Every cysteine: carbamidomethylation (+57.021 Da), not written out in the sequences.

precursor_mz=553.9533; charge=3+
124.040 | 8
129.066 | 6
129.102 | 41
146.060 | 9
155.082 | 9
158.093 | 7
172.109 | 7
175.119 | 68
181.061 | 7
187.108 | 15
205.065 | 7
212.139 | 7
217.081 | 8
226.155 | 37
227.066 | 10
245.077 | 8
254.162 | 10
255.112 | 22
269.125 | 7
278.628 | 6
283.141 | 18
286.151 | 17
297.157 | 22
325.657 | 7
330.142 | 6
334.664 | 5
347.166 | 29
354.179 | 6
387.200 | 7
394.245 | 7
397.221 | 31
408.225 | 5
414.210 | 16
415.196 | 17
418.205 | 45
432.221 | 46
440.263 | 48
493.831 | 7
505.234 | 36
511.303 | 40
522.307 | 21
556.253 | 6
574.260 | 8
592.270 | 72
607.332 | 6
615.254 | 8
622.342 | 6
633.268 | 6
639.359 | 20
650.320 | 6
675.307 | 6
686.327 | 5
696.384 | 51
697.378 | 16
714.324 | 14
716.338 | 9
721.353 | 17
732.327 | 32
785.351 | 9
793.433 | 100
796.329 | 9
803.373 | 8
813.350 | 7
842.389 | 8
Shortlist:
* EDTPKPAQPGQAPRPA [0.99]
Precursor mass error: +0.3 ppm | Share of listed intensity explained: 38% | Neutral mass: 1658.838 Da | Peptide ends: one end was not made by the enzyme
Peak labels: 172.11 y3++ | 187.11 y2 | 217.08 a2 | 227.07 b2-H2O | 245.08 b2 | 283.14 internal-QPG | 297.16 internal-PAQ | 334.66 b6++ | 354.18 internal-AQPG | 394.25 internal-PKPA | 397.22 y8++ | 440.26 y4 | 511.30 y5 | 522.31 internal-PKPAQ | 607.33 internal-PGQAPR | 639.36 y6 | 650.32 b6-H2O | 696.38 y7 | 721.35 b7-H2O | 793.43 y8

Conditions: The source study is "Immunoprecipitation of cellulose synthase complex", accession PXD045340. Source species: Arabidopsis thaliana. The sample: material: seedlings; genotype: expressing LTi6b-GFP; treatment: control bait LTi6b-GFP; time: 10 days old; extract: GFP-Trap immunoprecipitation, on-bead trypsin digest. The proteins underwent trypsin digestion. MS2 spectra: HCD, acquired on Q Exactive.